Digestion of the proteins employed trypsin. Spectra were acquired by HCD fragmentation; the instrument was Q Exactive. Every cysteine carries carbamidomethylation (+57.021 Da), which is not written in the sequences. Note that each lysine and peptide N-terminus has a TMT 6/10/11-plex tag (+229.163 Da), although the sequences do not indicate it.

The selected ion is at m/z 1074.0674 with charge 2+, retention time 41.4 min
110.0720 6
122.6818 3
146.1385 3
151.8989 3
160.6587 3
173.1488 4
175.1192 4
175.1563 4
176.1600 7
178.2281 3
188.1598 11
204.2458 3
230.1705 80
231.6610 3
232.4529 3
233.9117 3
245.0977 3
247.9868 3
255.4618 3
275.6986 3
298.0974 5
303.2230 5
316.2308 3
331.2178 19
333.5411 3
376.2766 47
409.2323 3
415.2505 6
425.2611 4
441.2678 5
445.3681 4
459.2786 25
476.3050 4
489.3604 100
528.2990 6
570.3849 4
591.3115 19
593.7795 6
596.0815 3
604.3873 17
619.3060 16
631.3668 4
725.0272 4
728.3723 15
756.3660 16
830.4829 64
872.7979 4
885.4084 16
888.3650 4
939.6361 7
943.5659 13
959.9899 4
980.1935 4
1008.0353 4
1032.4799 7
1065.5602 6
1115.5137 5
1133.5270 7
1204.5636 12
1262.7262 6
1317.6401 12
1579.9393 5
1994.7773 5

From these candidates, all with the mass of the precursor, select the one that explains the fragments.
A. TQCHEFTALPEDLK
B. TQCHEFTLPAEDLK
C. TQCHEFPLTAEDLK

Which one? A, TQCHEFTALPEDLK. A count of matched b and y ions gives 15 for A, 11 for B and 10 for C.

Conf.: almost certain
Assignments: 110.0720 (Imm-H) | 230.1705 (cleaved tag) | 298.0974 (internal CH) | 303.2230 (a1) | 331.2178 (b1) | 376.2766 (y1) | 441.2678 (b2-H2O) | 459.2786 (b2) | 489.3604 (y2) | 591.3115 (a3) | 593.7795 (b8-H2O(2+)) | 604.3873 (y3) | 619.3060 (b3) | 728.3723 (a4) | 756.3660 (b4) | 830.4829 (y5) | 885.4084 (b5) | 943.5659 (y6) | 1032.4799 (b6) | 1065.5602 (p-NH3(2+)) | 1115.5137 (b7-H2O) | 1133.5270 (b7) | 1204.5636 (b8) | 1262.7262 (y9) | 1317.6401 (b9)